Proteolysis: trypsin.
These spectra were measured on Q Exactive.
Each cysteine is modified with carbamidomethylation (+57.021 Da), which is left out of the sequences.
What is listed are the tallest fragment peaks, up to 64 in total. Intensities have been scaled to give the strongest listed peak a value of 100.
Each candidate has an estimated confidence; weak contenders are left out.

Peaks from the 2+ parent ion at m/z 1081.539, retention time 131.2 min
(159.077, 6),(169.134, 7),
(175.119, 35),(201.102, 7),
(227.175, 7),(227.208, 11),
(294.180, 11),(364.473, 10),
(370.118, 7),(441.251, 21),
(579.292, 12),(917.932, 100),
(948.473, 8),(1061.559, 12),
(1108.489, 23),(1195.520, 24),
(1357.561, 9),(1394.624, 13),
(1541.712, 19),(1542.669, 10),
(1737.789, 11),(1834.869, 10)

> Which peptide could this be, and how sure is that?
#1 LLTPPVFAQSPMWDAFADR [99%]

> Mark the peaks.
175.119 is y1; 227.175 is b2; 294.180 is int PPV; 441.251 is int PPVF; 579.292 is y5; 917.932 is y16++; 1108.489 is y9; 1195.520 is y10; 1394.624 is y12; 1541.712 is y13; 1737.789 is y15; 1834.869 is y16

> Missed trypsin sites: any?
No.